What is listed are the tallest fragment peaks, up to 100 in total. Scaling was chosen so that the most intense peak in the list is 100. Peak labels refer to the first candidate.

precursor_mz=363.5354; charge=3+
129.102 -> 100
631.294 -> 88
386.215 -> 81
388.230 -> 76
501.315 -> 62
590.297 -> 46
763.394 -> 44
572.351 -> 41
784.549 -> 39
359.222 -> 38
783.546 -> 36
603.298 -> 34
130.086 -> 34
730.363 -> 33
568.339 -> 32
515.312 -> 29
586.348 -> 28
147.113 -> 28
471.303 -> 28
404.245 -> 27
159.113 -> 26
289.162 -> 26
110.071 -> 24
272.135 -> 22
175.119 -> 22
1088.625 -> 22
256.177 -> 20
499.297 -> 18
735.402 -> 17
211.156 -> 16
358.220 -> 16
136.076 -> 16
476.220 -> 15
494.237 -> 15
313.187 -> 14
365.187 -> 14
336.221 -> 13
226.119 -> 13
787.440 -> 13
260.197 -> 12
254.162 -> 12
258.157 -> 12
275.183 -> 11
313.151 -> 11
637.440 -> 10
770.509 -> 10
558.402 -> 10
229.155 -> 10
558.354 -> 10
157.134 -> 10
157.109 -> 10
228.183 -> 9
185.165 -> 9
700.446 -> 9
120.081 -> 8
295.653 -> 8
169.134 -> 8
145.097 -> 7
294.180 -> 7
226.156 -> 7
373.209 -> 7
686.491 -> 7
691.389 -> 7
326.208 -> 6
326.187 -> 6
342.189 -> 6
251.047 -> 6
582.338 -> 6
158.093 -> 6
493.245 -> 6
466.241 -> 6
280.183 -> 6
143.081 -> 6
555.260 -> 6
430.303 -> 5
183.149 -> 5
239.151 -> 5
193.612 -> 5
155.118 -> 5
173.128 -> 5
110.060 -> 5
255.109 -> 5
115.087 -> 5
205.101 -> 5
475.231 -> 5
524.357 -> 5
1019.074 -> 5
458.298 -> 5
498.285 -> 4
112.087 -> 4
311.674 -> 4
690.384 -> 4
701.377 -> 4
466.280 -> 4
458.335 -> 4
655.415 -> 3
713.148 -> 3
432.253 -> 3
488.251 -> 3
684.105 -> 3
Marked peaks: y1 (147.113), y3 (365.187), y4 (493.245), y5 (590.297), y5++ (295.653), b2 (258.157), b3 (386.215), b3++ (193.612), b4 (499.297), y1-H2O (129.102), y1-NH3 (130.086), y4-H2O (475.231), y4-NH3 (476.220), a3 (358.220), a4 (471.303), imm. R-NH3 (112.087)
Putative peptide: RTQLPQSMK, probability 0.99
PTMs: none
Formula: C45H81N15O14S
Error: +3.3 ppm
Explained intensity: 25%
Likely co-fragmented peptide: RVMKALVNR, 3+, precursor 362.89. Ions: y1 (175.119), b2 (256.177), y2 (289.162), y3 (388.230), y4 (501.315), b4 (515.312), y5 (572.351), b5 (586.348), y6 (700.446)

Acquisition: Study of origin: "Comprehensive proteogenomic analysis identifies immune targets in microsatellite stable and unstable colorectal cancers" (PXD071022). Sampled organism(s): Homo sapiens. Conditions of this sample: material: primary tumor tissue (colon); clinical group: colorectal adenocarcinoma; extract: HLA class I peptides (W6/32 immunoprecipitation). Was there a digestion step? No, the peptides were measured without protease treatment. Instrument | Orbitrap Ascend.